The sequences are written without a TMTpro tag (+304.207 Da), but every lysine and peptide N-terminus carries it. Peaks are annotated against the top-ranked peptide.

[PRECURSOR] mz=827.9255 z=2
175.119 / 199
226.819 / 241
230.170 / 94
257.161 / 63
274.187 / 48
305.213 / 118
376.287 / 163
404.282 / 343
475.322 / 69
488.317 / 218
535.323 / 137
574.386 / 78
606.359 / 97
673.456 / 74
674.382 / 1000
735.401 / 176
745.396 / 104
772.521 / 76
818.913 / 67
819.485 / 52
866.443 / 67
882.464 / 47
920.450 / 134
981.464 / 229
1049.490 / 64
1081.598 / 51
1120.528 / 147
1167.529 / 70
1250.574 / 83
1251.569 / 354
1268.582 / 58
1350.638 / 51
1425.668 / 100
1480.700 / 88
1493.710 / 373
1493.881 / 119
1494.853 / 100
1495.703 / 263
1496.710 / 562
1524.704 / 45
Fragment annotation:
y(1) +R	175.119
y(2) +V	274.187
y(4) +TI	488.317
y(6) +GE	674.382
y(8) +MD	920.450
y(9) +E	1049.490
y(10) +A	1120.528
y(11) +M	1251.569
b(1) +V	404.282
b(2) +M	535.323
b(3) +A	606.359
b(4) +E	735.401
b(5) +M	866.443
b(6) +D	981.464
b(8) +GE	1167.529
b(9) +T	1268.582
y(2)-NH3	257.161
b(9)-H2O	1250.574
a(1)	376.287
parent-H2O(2+)	818.913
intact tag	305.213
Best match: VMAEMDGETIVR
How sure: almost certain, 99%
Formula: C63[13C]7H120N16[15N]2O23S2
Calculated monoisotopic mass: 1653.8391 Da
Error: -1.6 ppm
Bond coverage: 10 of 11
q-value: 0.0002
Species: Bdellovibrio bacteriovorus
Order not fixed by the main ion series: G7-E8

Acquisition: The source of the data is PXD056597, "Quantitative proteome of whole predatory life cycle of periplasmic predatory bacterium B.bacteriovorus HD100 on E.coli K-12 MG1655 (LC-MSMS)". Sample species: Bdellovibrio bacteriovorus HD100. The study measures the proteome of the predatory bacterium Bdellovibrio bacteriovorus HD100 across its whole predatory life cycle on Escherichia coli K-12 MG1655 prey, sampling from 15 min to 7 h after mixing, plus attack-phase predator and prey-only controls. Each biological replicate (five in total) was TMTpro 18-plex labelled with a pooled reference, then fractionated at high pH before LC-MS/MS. Sample conditions: strain: HD100 and K-12 MG1655; material: cell pellet; genotype: wild type; medium: Ca/HEPES buffer. Enzyme used for proteolysis: trypsin. The instrument in this experiment was Orbitrap Fusion Lumos.